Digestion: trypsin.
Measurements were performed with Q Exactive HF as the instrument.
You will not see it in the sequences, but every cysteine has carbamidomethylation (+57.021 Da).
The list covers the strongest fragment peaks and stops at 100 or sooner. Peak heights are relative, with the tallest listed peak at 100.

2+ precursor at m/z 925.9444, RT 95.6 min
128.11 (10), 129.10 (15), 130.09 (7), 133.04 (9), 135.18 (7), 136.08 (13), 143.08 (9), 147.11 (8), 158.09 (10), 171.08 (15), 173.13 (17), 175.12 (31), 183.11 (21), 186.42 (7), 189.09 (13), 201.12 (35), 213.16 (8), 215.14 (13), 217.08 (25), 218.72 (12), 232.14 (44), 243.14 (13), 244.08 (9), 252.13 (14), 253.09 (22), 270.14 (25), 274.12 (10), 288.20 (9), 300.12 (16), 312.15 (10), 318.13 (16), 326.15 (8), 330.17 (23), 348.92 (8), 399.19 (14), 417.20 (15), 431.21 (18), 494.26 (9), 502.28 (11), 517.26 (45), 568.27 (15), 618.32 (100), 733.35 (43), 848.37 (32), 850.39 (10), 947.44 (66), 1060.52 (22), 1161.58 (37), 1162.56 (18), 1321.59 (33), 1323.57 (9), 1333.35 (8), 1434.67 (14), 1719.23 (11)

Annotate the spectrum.
175.12 -> y1+ +R | 232.14 -> y2+ +G | 618.32 -> y6+ | 733.35 -> y7+ +D | 848.37 -> y8+ +D | 947.44 -> y9+ +V | 1060.52 -> y10+ +I | 1161.58 -> y11+ +T | 1321.59 -> y12+ +C | 1434.67 -> y13+ +L | 201.12 -> b2+ +VT | 417.20 -> b4+ +SE | 158.09 -> y1-NH3+ | 183.11 -> b2-H2O+ | 270.14 -> b3-H2O+ | 399.19 -> b4-H2O+ | 173.13 -> a2+ | 171.08 -> int TS-H2O | 189.09 -> int TS | 213.16 -> int IV | 215.14 -> int TI | 217.08 -> int SE | 243.14 -> int EL | 274.12 -> int LC | 300.12 -> int TSE-H2O | 312.15 -> int SEL-H2O | 318.13 -> int TSE | 330.17 -> int SEL | 431.21 -> int TSEL | 133.04 -> Imm-C(cam)

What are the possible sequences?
{"VTSELCTIVDDGSIEGR": "high"}

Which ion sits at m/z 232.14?
The peak at m/z 232.14 is the ion y2+, which here means the last 2 residues (GR), charge 1+.

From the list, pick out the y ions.
y1, y2, y6, y7, y8, y9, y10, y11, y12 and y13.

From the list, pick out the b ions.
b2 and b4.